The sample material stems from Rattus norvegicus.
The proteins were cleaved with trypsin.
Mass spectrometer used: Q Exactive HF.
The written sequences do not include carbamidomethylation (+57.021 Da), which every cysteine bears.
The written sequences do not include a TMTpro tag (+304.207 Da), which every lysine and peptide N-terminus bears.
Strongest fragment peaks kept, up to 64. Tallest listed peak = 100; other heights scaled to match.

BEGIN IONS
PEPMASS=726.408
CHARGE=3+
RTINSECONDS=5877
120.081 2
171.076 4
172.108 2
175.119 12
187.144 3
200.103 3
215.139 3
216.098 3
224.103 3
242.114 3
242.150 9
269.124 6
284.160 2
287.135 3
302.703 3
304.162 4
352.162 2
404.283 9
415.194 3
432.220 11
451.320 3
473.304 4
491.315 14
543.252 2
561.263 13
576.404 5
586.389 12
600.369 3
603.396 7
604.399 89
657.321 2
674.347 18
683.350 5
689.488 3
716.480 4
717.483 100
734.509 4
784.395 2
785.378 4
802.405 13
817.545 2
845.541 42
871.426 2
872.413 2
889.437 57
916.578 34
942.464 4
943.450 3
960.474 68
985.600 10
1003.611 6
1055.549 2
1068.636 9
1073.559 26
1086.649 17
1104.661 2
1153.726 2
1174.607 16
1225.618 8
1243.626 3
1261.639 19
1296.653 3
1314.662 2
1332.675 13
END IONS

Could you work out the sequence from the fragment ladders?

Given a precursor m/z of 726.408 and a charge of 3+, the neutral mass equals 2176.202 Da.

Beginning at water plus a proton (19.018), read the y ions from the C-terminus:
y1 175.119: +156.101 = R
y2 304.162: +129.043 = E
y3 432.220: +128.058 = Q
y4 561.263: +129.043 = E
y5 674.347: +113.084 = L/I
y6 802.405: +128.058 = Q
y7 889.437: +87.032 = S
y8 960.474: +71.037 = A
y9 1073.559: +113.085 = L/I
y10 1174.607: +101.048 = T
y11 1261.639: +87.032 = S
y12 1332.675: +71.036 = A
From the final y ion to the whole peptide (MH+): 844.53 = a gap (residues unknown)

b series, N-terminal end first, starting from the mass of a proton (1.007):
b1 404.283: +403.276 = V with the terminal +304.21
b2 491.315: +87.032 = S
b3 604.399: +113.084 = L/I
b4 717.483: +113.084 = L/I
b5 845.541: +128.058 = Q
b6 916.578: +71.037 = A
b7 1003.611: +87.033 = S
b8 1104.661: +101.050 = T

The matching peptide is VSLLQASTLASQLEQER; 2176.202 Da is its calculated mass. The masses do not tell L from I, so that choice is not read from the ladders.

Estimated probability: 0.99
Matched peaks: [(175.119, "y1"), (304.162, "y2"), (432.220, "y3"), (561.263, "y4"), (674.347, "y5"), (802.405, "y6"), (889.437, "y7"), (960.474, "y8"), (1073.559, "y9"), (1174.607, "y10"), (1261.639, "y11"), (1332.675, "y12"), (404.283, "b1"), (491.315, "b2"), (604.399, "b3"), (717.483, "b4"), (845.541, "b5"), (916.578, "b6"), (1003.611, "b7"), (1104.661, "b8"), (287.135, "y2-NH3"), (415.194, "y3-NH3"), (543.252, "y4-H2O"), (657.321, "y5-NH3"), (784.395, "y6-H2O"), (785.378, "y6-NH3"), (871.426, "y7-H2O"), (872.413, "y7-NH3"), (942.464, "y8-H2O"), (943.450, "y8-NH3"), (1055.549, "y9-H2O"), (1243.626, "y11-H2O"), (1314.662, "y12-H2O"), (473.304, "b2-H2O"), (586.389, "b3-H2O"), (985.600, "b7-H2O"), (1086.649, "b8-H2O"), (576.404, "a3"), (689.488, "a4"), (817.545, "a5"), (172.108, "internal QA-CO"), (187.144, "internal TL-CO"), (200.103, "internal QA"), (215.139, "internal TL"), (216.098, "internal SQ"), (242.150, "internal LQ")]